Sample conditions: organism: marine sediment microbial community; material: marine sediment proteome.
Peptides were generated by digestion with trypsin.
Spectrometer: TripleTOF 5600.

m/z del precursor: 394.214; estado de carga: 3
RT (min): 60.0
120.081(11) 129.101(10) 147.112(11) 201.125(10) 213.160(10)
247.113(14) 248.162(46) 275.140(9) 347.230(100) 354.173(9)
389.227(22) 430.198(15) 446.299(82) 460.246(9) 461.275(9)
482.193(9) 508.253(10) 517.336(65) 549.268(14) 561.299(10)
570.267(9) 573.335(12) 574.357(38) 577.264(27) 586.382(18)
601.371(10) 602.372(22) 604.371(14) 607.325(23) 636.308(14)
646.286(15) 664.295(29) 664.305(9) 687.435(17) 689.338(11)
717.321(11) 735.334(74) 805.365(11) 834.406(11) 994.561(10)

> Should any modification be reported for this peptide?
None.

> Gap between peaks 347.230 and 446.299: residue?
Observed 99.069, residue mass 99.068, matched to valine (V).

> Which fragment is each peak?
120.08 = imm F, 129.10 = y1-H2O, 147.11 = y1, 201.13 = internal VT, 248.16 = y2, 347.23 = y3, 430.20 = b4, 446.30 = y4, 517.34 = y5, 549.27 = a5, 577.26 = b5, 604.37 = y6, 646.29 = b6-H2O, 664.30 = b6, 717.32 = b7-H2O, 735.33 = b7, 834.41 = b8, 994.56 = y9

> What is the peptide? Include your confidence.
{"GEKDFSAVVTK": "99%"}

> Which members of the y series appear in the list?
y1, y2, y3, y4, y5, y6 and y9.

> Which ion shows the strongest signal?
At m/z 347.230: y3, corresponding to the last 3 residues (VTK), charge 1+.

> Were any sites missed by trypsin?
Number missed: 1, directly after K3.

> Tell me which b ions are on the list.
b4, b5, b6, b7 and b8.